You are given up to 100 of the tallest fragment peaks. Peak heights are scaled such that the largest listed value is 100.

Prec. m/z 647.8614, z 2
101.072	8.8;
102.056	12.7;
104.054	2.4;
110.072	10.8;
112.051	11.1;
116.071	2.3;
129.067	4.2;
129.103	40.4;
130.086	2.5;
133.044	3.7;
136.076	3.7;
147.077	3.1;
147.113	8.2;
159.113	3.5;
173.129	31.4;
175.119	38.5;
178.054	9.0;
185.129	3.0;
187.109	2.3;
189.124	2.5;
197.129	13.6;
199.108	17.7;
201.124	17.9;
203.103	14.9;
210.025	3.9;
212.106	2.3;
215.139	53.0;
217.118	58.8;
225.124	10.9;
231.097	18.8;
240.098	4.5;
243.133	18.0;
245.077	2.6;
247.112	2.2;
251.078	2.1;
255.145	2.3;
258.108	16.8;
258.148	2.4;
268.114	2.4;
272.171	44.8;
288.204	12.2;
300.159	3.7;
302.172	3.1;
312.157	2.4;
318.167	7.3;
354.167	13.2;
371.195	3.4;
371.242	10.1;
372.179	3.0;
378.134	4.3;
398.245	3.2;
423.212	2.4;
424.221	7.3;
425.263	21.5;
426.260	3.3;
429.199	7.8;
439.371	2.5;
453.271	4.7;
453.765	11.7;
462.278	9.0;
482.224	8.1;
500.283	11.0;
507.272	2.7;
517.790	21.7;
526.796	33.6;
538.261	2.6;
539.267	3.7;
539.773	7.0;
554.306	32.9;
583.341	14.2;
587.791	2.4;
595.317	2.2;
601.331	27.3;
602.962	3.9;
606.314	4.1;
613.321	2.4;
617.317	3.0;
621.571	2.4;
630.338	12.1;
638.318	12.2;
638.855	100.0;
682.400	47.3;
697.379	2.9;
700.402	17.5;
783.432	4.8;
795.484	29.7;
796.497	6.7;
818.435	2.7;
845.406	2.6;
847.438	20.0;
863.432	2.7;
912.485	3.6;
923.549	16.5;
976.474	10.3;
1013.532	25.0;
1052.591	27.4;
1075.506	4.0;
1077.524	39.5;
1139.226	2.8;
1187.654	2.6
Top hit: EIEQLKEHLR
Estimated probability: 0.99
Molecular formula: C56H95N17O18; Calculated monoisotopic mass: 1293.7041 Da; Precursor error: +3.2 ppm; Share of listed intensity explained: 48%; Taxon: Homo sapiens; Observed mass: 1293.708 Da; Stretches of unproven order: none
Peak identities:
638.855	p-H2O²⁺
215.139	a2
682.400	y5
175.119	y1
526.796	y8²⁺
554.306	y4
795.484	y6
1052.591	y8
517.790	y8-H2O²⁺
425.263	y3
243.133	b2
258.108	EQ internal
923.549	y7
583.341	y9²⁺
354.167	b3-H2O
102.056	a1
288.204	y2
453.765	y7-NH3²⁺
225.124	b2-H2O
110.072	imm(H)
462.278	y7²⁺
101.072	imm(Q)
482.224	b4-H2O
453.271	y7-H2O²⁺
240.098	EQ-H2O internal
371.195	IEQ internal
398.245	y6²⁺
372.179	b3
613.321	b5
258.148	KE internal
595.317	b5-H2O

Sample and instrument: The sample material stems from Homo sapiens. Conditions of this sample: strain: HUVEC; material: endothelial cell lysate immunoprecipitate; treatment: untreated; time: 0 min; method: nanoLC-MS/MS Q Exactive, label-free DDA. Enzyme used for proteolysis: trypsin. The peptide ions were fragmented by HCD.